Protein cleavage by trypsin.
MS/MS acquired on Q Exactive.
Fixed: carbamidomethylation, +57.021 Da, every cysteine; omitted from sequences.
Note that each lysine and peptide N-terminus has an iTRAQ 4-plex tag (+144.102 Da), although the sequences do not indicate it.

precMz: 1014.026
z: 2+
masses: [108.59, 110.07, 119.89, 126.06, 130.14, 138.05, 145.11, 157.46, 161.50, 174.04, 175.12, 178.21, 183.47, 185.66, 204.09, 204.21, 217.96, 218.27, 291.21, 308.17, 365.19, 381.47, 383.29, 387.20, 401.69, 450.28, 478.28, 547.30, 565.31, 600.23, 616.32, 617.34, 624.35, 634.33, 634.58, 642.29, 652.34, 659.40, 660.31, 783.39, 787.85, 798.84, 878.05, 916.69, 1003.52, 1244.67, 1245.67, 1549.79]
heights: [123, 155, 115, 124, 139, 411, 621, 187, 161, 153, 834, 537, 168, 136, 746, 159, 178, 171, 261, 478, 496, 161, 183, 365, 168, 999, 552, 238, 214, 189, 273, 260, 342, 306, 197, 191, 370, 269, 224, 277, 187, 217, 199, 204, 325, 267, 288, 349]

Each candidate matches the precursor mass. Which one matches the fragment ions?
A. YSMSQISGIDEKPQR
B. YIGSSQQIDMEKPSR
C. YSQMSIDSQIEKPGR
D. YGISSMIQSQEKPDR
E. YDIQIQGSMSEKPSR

D.

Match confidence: confident
Fragment matches: 175.12 -> y1+, 387.20 -> y3+, 659.40 -> y4+, 1003.52 -> y7+, 1244.67 -> y9+, 1549.79 -> y12+, 308.17 -> b1+, 365.19 -> b2+, 478.28 -> b3+, 565.31 -> b4+, 652.34 -> b5+, 783.39 -> b6+, 547.30 -> b4-H2O+, 634.33 -> b5-H2O+, 450.28 -> a3+, 624.35 -> a5+, 617.34 -> internal SQEK, 145.11 -> tag ion, 1245.67 -> y9+ isotope